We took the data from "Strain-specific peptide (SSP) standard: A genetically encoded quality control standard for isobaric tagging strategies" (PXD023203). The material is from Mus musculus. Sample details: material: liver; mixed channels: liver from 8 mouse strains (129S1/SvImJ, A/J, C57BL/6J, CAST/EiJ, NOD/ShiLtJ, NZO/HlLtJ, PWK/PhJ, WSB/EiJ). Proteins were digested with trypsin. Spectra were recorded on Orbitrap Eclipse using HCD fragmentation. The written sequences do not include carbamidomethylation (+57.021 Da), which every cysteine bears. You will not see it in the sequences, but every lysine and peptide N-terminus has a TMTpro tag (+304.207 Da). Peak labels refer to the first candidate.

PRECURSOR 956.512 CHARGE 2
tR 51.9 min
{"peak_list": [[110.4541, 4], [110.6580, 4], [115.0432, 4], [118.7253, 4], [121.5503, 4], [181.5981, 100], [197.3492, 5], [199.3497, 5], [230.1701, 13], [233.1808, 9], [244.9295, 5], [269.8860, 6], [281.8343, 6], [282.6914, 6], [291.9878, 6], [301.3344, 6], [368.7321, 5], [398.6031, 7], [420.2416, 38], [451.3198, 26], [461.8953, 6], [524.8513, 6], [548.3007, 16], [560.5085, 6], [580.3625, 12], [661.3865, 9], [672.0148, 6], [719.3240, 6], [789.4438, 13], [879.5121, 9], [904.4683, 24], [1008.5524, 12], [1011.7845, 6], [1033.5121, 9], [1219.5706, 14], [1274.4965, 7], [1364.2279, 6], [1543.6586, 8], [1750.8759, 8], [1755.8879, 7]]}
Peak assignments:
ion	m/z
y1 +K	451.3198
y2 +E	580.3625
y5 +GEL	879.5121
y6 +E	1008.5524
b1 +D	420.2416
b2 +Q	548.3007
b3 +L	661.3865
b4 +Q	789.4438
b5 +D	904.4683
b6 +E	1033.5121
b8 +GE	1219.5706
Possible sequences:
#1 DQLQDEGELEK | confident
Calculated mass: 1911.0082 Da
Bond coverage: 9 of 10
Protein match: Cytochrome P450 4A10 (Cyp4a10, O88833)
Species: Mus musculus
Observed mass: 1911.009 Da